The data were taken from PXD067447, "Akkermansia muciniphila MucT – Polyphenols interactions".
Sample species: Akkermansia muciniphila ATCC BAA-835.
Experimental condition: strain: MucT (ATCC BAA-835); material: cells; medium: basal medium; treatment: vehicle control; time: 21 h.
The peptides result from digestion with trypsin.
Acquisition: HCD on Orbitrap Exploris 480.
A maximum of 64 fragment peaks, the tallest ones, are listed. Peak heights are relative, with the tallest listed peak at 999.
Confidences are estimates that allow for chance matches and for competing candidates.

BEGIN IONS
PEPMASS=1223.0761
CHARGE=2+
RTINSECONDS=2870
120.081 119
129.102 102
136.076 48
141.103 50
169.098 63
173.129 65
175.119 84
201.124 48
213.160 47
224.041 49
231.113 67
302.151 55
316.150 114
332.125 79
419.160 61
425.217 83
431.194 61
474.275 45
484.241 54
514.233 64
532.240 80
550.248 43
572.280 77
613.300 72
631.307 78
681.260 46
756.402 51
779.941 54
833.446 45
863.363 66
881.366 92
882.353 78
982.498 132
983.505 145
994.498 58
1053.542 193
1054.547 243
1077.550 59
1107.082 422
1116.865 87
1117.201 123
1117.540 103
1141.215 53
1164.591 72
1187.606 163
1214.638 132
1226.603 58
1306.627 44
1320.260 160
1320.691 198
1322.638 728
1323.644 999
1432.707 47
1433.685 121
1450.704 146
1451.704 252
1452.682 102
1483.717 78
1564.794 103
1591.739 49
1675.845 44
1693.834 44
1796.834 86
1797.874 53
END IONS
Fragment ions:
  1323.644 y12 M+1
  1322.638 y12
  1451.704 y13 M+1
  1054.547 y9 M+1
  1053.542 y9
  1450.704 y13
  983.505 y8 M+1
  982.498 y8
  1433.685 y13-NH3
  120.081 imm F
  316.150 b3
  881.366 b8
  175.119 y1
  425.217 y3
  532.240 b5-H2O
  332.125 internal-VCE
  631.307 b6-H2O
  572.280 y4
  613.300 y11++
  863.363 b8-H2O
  173.129 a2
  419.160 internal-SVCE
  756.402 y6
  201.124 b2
  136.076 imm Y
  1432.707 y13-H2O
  550.248 b5
Hits:
#1 SIDFSVCEIQPGDAPEALFSYR picked at isotope +1 [fairly confident]
Mods: none; Formula: C109H162N26O36S; Explained intensity: 57%; Protein's organism: Akkermansia muciniphila; Observed mass: 2444.138 Da (M+1 peak); Residues the ladder does not order: S1-I2, F4-S5, V6-E8, G12-D13, P15-E16, A17-L18, S20-Y21